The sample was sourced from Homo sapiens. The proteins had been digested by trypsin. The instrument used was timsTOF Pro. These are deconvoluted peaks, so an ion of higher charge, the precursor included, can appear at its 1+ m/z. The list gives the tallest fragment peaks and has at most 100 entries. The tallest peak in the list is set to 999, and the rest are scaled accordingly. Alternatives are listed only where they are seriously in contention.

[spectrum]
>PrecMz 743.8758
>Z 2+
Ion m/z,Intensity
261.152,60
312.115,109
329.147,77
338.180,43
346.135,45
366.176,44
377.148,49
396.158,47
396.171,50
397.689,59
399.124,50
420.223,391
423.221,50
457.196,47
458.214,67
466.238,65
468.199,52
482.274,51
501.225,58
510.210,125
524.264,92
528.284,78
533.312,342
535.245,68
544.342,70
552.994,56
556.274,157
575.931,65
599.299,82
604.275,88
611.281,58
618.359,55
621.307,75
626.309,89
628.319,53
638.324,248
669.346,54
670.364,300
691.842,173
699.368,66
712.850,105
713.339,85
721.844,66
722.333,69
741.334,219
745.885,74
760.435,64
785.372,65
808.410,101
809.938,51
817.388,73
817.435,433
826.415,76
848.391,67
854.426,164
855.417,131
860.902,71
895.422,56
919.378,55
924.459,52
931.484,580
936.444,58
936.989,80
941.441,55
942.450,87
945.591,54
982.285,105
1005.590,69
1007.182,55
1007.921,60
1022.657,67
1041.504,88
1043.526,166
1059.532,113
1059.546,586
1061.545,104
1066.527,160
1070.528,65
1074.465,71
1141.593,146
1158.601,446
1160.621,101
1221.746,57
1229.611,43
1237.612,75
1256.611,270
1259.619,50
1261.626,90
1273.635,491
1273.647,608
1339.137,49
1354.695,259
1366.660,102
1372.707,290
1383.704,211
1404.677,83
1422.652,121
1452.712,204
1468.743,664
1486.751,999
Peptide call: NVN[Deamidated]VQNFHISWK
Probability correct: 0.99
Other candidates: none close
PTMs: deamidation on N3; Elemental formula: C68H99N19O19; Calculated monoisotopic mass: 1485.7365 Da; Precursor error: +0.4 ppm; Bond coverage: 9 of 11; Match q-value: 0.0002; Protein's organism: Homo sapiens; Precursor neutral mass: 1485.737 Da; Order taken from the database: S10-K12
Interpreted peaks: p = 1486.751, y7 = 931.484, y10 = 1273.635, y9 = 1158.601, y6 = 817.435, y3 = 420.223, y4 = 533.312, y5 = 670.364, y11 = 1372.707, y10-NH3 = 1256.611, y11-H2O = 1354.695, b5 = 556.274, y9-NH3 = 1141.593, y8 = 1059.532, b3-NH3 = 312.115, internal HISW = 524.264, b3 = 329.147, b7 = 817.388, y7 2+ = 466.238, b8-H2O = 936.444, y10-H2O 2+ = 628.319, internal HIS = 338.180